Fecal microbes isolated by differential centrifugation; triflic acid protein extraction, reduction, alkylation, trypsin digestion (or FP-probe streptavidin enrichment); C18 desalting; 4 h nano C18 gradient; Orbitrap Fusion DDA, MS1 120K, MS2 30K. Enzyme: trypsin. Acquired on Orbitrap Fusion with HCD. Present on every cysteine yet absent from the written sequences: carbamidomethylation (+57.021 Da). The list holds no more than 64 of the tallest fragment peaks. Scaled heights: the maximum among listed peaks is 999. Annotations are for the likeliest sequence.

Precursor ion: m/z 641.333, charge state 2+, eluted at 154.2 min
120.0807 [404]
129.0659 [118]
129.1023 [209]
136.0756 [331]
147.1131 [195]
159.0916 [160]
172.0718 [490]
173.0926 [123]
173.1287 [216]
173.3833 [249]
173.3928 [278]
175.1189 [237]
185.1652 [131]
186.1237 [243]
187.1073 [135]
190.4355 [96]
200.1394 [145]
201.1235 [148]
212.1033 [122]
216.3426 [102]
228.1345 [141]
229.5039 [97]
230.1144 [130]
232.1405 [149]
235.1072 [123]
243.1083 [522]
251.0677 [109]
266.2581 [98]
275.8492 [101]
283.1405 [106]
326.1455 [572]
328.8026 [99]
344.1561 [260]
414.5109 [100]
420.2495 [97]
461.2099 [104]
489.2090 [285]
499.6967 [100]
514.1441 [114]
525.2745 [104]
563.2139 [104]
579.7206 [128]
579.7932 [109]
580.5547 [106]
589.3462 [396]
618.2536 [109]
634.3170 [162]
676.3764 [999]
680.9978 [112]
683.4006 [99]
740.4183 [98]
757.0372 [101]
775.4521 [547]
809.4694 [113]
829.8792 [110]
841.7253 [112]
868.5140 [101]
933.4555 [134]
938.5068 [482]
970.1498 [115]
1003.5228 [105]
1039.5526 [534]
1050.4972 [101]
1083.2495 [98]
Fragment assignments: 120.0807 = imm. F; 129.0659 = internal GA; 136.0756 = imm. Y; 172.0718 = b2; 173.0926 = internal AT; 175.1189 = y1; 187.1073 = internal VS; 212.1033 = internal GAT-H2O; 230.1144 = internal GAT; 232.1405 = y2; 243.1083 = b3; 326.1455 = b4-H2O; 344.1561 = b4; 489.2090 = b5-H2O; 589.3462 = y5; 676.3764 = y6; 775.4521 = y7; 938.5068 = y8; 1039.5526 = y9
Match: (+43.01)-AGATYVSPFLGR [good, 90%]
Molecular formula: C58H88N16O17
Cleavages seen: 8 of 11
Residues whose order the peaks leave open: A1-G2, P8-L10